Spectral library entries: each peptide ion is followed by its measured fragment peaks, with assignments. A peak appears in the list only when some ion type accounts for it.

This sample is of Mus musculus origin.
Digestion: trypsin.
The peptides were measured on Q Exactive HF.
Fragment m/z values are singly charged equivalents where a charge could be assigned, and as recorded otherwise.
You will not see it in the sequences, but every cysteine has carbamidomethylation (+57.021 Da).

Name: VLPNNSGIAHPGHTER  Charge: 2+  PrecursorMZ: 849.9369
110.0717	2	immonium H
175.1192	10	y1
185.1651	11	a2
212.1031	7	internal PN
213.1600	1	b2
258.1450	2	internal SGI
326.1458	4	internal PNN
405.2097	1	y3
413.1782	3	internal PNNS
542.2706	1	y4
583.2833	4	internal PNNSGI
599.2901	1	y5
638.3149	1	y12++
696.3425	58	y6
734.8562	7	y14-H2O++
800.4016	4	y15++
833.4023	12	y7
841.4258	2	parent-NH3++
904.4387	14	y8
1003.5319	2	b10
1074.5414	5	y10
1161.5770	2	y11
1275.6206	1	y12
1372.6243	1	y13-NH3
1389.6654	1	y13
1469.6929	10	y14-NH3
1486.7147	100	y14
How sure: 0.99

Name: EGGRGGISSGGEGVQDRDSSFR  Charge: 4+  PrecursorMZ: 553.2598
102.0555	25	a1
115.0506	10	internal GG
117.0662	6	internal SG-CO
120.0811	8	immonium F
145.0608	11	internal SG
147.0764	16	internal SS-CO
157.0608	12	internal SS-H2O
159.0765	10	a2
175.0714	10	internal SS
175.1190	26	y1
187.0714	17	b2
201.1234	6	internal IS
202.0822	7	internal SGG
244.0930	8	b3
248.6171	7	b6-H2O++
382.1828	7	b4-H2O
439.2050	9	b5-H2O
496.2263	92	b6-H2O
496.2513	23	y4
514.2373	11	b6
599.3259	26	a7
609.3103	72	b7-H2O
627.3208	27	b7
696.3429	43	b8-H2O
714.3527	12	b8
767.3792	21	y6
882.4057	10	y7
1010.4658	22	y8
1109.5330	12	y9
1166.5549	100	y10
1277.5841	6	y11-H2O
1295.5962	18	y11
1352.6185	57	y12
1409.6396	95	y13
1478.6591	7	y14-H2O
1496.6724	55	y14
1583.7042	26	y15
How sure: 0.99

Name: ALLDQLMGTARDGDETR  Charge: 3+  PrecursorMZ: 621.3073
101.0717	11	immonium Q
102.0557	12	immonium E
157.1340	100	a2
175.1196	35	y1
185.1291	55	b2
276.1673	32	y2
357.1777	9	internal LDQ
405.2101	18	y3
577.2595	21	y5
1077.4951	27	y10
1208.5350	33	y11
1321.6194	30	y12
1432.6495	13	y13-NH3
1449.6775	53	y13
1564.7032	88	y14
1677.7882	87	y15
How sure: 0.99